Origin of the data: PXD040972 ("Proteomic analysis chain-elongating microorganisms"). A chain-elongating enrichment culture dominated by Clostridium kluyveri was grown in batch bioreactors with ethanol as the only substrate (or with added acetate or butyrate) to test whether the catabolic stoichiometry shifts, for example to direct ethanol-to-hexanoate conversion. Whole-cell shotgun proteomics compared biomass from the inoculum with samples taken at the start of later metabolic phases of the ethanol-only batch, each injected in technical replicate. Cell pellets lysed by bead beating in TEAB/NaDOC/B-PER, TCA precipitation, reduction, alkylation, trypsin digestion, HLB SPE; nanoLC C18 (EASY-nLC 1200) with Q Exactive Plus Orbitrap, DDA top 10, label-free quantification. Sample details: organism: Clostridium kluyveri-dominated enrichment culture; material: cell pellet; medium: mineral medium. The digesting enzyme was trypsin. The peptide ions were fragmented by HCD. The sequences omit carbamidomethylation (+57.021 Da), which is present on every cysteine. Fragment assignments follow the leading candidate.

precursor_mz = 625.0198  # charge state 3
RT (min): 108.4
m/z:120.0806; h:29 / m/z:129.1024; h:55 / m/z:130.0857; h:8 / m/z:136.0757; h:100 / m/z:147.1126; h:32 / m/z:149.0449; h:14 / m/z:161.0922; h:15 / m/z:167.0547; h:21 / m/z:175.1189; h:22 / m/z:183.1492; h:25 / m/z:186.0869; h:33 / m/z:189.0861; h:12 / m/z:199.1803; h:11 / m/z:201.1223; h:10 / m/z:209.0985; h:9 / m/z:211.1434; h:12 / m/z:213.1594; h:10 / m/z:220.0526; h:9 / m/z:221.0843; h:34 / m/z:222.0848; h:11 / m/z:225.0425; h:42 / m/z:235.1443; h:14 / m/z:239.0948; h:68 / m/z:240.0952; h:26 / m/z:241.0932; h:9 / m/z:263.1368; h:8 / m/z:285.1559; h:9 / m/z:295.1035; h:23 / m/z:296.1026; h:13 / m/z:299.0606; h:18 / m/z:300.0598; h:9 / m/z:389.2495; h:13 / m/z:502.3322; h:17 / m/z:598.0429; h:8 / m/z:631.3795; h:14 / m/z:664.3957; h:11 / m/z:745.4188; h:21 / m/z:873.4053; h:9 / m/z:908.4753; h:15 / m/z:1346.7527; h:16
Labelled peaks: imm Y (136.08); a2 (161.09); y1 (175.12); b2 (189.09); y3 (389.25); y4 (502.33); y5 (631.38); y6 (745.42); y7 (908.48)
Call: TSPIKPLDIYNELLTR (99%)
Monoisotopic mass: 1872.0357 Da
Precursor mass error: +1.0 ppm
Backbone bonds with an ion: 7 of 15
Order not shown by the fragments: T1-S2, P3-I9, L14-T15